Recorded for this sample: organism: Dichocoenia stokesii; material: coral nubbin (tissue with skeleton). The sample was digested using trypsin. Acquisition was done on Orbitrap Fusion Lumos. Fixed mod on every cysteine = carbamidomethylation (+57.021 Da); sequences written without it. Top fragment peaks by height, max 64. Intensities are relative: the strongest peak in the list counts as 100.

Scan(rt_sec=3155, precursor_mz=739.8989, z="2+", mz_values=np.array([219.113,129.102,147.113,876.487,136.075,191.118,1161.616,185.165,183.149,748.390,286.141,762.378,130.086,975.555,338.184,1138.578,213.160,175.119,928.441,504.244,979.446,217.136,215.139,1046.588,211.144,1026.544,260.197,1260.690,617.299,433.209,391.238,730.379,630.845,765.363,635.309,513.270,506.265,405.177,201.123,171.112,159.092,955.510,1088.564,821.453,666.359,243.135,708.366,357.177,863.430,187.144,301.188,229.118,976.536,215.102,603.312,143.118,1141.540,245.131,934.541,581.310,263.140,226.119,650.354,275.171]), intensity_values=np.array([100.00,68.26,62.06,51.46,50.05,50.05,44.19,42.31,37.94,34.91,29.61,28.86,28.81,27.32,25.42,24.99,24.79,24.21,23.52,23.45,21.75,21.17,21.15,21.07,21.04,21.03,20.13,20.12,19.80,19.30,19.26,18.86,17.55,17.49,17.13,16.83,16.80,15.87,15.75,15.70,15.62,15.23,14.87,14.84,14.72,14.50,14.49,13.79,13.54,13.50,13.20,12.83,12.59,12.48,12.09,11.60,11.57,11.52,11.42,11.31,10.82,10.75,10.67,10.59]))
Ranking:
1) FAVDAVKLEDMIK: secure
PTMs: none; Formula: C67H111N15O20S; Theoretical neutral mass: 1477.7851 Da; Error: -1.2 ppm; Intensity explained: 59%; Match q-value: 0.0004; Order not shown by the fragments: none
Peak labels:
y_1-H2O: 129.10
y_1-NH3: 130.09
internal AV-CO: 143.12
y_1: 147.11
internal AV: 171.11
a_2: 191.12
internal VD: 215.10
internal LE-CO: 215.14
internal MI-CO: 217.14
b_2: 219.11
internal LE: 243.14
internal MI: 245.13
y_2: 260.20
internal AVD: 286.14
internal AVDA: 357.18
y_3: 391.24
b_4: 433.21
b_5: 504.24
y_4: 506.27
y_10(2+): 581.31
b_6: 603.31
y_5-H2O: 617.30
y_11(2+): 630.85
y_5: 635.31
y_12(2+): 666.36
y_6-H2O: 730.38
y_6: 748.39
y_7: 876.49
y_8: 975.56
y_9: 1046.59
b_10: 1088.56
y_10: 1161.62
y_11: 1260.69